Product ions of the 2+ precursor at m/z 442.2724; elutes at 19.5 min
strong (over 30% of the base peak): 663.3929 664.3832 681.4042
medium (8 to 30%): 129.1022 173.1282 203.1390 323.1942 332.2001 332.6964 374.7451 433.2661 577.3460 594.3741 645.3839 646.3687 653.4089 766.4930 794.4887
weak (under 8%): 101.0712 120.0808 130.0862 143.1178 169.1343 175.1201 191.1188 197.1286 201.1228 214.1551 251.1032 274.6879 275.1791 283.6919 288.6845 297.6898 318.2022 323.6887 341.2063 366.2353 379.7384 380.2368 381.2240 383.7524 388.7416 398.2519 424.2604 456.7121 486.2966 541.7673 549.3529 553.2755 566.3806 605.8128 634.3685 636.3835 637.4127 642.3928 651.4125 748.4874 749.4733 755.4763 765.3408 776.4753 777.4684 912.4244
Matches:
* QLRPVSIA [high, 99%]
Formula: C39H70N12O11; Theoretical neutral mass: 882.5287 Da; Measured neutral mass: 882.530 Da; Cleavage: one end was not made by the enzyme; Order not shown by the fragments: P4-V5
Ion assignments: b6 = 681.4042, b6-H2O = 663.3929, b6-NH3 = 664.3832, p-H2O++ = 433.2661, b6-H2O++ = 332.2001, a7 = 766.4930, b7 = 794.4887, a6 = 653.4089, b5 = 594.3741, b6-NH3++ = 332.6964, y2 = 203.1390, b5-NH3 = 577.3460, internal-SI-CO = 173.1282, y6 = 642.3928, a5 = 566.3806, internal-SI = 201.1228, b3 = 398.2519, b7-H2O++ = 388.7416, b3-NH3 = 381.2240, b6++ = 341.2063, b7-NH3 = 777.4684, b5-H2O++ = 288.6845, a2 = 214.1551, y7 = 755.4763, internal-PV = 197.1286, b3-H2O = 380.2368, a1 = 101.0712, y5 = 486.2966, internal-PV-CO = 169.1343, b7-H2O = 776.4753, b5++ = 297.6898

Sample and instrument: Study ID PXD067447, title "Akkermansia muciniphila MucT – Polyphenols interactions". The sample originates from Akkermansia muciniphila ATCC BAA-835. Recorded for this sample: strain: MucT (ATCC BAA-835); material: cells; medium: basal medium; treatment: vehicle control; time: 12 h. The peptides come from proteins digested with trypsin. Instrument used: Orbitrap Exploris 480. Fragmentation used: HCD.